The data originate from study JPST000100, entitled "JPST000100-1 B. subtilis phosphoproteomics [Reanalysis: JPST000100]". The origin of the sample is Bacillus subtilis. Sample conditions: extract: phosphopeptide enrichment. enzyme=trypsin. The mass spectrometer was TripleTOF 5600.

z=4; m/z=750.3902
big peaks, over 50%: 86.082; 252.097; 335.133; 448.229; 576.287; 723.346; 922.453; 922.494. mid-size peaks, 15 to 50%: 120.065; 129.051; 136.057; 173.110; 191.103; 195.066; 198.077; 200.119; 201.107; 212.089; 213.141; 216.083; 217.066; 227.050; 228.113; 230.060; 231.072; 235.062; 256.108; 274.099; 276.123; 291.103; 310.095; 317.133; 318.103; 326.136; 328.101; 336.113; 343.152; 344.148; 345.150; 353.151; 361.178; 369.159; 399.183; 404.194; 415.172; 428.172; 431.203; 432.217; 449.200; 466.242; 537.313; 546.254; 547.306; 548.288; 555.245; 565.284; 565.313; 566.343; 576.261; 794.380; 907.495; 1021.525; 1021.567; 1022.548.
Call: NHTIVLNDANLEDTVTNIVGAAFGSAGER
Confidence in the match: 90%
Mods: none
Formula: C127H204N38O46
Matched intensity: 27%
Fragment assignments: b3 at 353.15; y3 at 361.18; y4 at 432.22; b4-H2O at 448.23; b4 at 466.24; a5 at 537.31; b5-H2O at 547.31; b5-NH3 at 548.29; b5 at 565.31; y7 at 723.35; y8 at 794.38; y10 at 922.45; y11 at 1021.53